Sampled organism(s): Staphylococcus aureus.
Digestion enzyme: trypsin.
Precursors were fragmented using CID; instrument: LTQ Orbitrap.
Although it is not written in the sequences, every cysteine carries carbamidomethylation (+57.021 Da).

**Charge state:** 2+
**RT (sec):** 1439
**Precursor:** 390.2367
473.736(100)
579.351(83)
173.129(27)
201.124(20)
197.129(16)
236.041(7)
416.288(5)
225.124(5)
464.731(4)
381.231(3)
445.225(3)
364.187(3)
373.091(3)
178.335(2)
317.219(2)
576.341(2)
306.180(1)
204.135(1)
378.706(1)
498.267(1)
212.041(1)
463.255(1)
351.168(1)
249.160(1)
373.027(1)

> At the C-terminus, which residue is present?
Lysine, written K.

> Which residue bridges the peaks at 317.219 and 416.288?
A difference of 99.069 is observed; it matches valine (V), residue mass 99.068.

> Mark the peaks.
- y2 +GK, 204.135
- y3 +I, 317.219
- y4 +V, 416.288
- y5 +Y, 579.351
- b2 +SL, 201.124
- b3 +Y, 364.187
- b4 +V, 463.255
- b5 +I, 576.341
- a2, 173.129
- p-H2O 2+, 381.231

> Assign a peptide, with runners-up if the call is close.
SLYVIGK [0.95]